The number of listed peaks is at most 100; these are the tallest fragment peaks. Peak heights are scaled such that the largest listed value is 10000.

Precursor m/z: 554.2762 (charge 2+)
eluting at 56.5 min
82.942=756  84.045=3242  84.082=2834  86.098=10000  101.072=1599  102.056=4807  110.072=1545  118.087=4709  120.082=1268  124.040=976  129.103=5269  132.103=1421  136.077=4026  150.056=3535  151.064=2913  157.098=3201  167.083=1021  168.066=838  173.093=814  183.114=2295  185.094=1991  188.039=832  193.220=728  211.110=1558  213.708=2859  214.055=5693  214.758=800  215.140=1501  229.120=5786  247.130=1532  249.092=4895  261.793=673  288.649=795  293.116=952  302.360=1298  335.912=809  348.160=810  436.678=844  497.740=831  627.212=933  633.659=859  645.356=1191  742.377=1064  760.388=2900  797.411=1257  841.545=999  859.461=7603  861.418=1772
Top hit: TM[Oxidation]VDRIEEV
Estimated confidence: high, 99%
PTMs: oxidation on M2
Molecular formula: C45H78N12O18S
Mass error: +9.1 ppm
Matched intensity: 47%
Bond coverage: 5 of 8
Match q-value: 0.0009
Protein's organism: Homo sapiens
Assignments: E-H2O immonium at 84.045 | L/I immonium at 86.098 | E immonium at 102.056 | y1 at 118.087 | b2-CH4SO at 185.094 | y2-H2O at 229.120 | y2 at 247.130 | b2 at 249.092 | b3 at 348.160 | y5 at 645.356 | y6-H2O at 742.377 | y6 at 760.388 | y7 at 859.461 | b7 at 861.418

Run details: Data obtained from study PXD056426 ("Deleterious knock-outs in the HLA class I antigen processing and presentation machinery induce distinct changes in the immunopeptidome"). The sample was obtained from Homo sapiens. Sample details: strain: HAP1; material: cultured cells; extract: HLA class I immunopeptides (W6/32 immunoprecipitation). Peptides analyzed as is, no protease digest. Acquisition details: instrument Q Exactive HF, fragmentation HCD.